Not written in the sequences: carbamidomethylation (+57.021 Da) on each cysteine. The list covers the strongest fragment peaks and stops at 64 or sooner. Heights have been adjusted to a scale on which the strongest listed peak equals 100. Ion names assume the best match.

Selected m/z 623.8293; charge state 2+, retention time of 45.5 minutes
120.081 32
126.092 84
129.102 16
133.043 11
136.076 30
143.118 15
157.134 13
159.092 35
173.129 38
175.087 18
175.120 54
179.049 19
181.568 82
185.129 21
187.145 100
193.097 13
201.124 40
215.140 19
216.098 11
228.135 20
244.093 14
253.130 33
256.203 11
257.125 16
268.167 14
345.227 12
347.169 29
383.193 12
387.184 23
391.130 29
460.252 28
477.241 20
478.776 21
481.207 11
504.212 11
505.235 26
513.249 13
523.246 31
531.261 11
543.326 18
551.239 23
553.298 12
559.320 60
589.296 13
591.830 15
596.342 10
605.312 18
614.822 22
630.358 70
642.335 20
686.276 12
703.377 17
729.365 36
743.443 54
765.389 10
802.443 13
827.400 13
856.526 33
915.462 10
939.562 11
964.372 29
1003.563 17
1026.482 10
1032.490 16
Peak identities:
175.120 y1
347.169 y3
460.252 y4
630.358 y5
743.443 y6
856.526 y7
1003.563 y8
244.093 b2
391.130 b3
504.212 b4
939.562 y8-CH4SO
553.298 b5-CH4SO
216.098 a2
591.830 precursor-CH4SO²⁺
614.822 precursor-H2O²⁺
126.092 K(ac)-NH3 immonium
143.118 K(ac) immonium
Best match: NEM[Oxidation]LIK[Acetyl]LGDR
Est. probability: 99%
Other contenders: none in contention
Mods: oxidation on M3 and acetylation on K6
Formula: C52H91N15O18S
Theoretical neutral mass: 1245.6387 Da
Precursor error: +4.3 ppm
Species: Saccharomyces cerevisiae

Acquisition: The sample was taken from Saccharomyces cerevisiae. Sample details: material: cells; medium: medium lacking leucine and uracil. Digestion enzyme: trypsin. Tandem mass spectra were obtained on Orbitrap Eclipse by means of HCD fragmentation.